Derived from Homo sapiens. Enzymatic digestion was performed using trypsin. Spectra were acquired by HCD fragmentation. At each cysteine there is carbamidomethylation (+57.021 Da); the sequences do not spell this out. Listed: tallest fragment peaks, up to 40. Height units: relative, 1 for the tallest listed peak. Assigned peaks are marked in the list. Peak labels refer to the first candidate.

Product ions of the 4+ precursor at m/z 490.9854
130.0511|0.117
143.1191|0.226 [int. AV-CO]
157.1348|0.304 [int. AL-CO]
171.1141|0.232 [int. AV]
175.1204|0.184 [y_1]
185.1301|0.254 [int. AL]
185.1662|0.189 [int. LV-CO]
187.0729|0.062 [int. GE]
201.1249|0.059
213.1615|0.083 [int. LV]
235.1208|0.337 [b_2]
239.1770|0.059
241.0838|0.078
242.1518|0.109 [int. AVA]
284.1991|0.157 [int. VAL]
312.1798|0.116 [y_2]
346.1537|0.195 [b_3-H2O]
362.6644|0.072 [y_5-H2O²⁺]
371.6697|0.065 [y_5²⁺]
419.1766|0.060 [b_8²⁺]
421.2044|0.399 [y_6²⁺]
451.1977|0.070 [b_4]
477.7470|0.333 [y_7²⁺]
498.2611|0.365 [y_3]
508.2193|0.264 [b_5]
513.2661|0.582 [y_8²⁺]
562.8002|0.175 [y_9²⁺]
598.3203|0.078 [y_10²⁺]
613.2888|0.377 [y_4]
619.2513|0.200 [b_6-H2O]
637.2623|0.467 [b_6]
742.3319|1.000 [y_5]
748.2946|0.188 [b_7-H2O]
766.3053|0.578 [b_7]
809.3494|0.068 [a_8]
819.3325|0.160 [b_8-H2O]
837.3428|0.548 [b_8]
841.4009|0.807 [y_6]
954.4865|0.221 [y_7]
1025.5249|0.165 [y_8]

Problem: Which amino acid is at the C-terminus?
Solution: Arginine [R].

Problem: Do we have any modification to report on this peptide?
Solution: No reportable modification.

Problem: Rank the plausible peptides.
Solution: HPESGEEAVALVEDWHR [almost certain, 99%]

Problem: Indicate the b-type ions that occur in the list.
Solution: b2, b4, b5, b6, b7 and b8.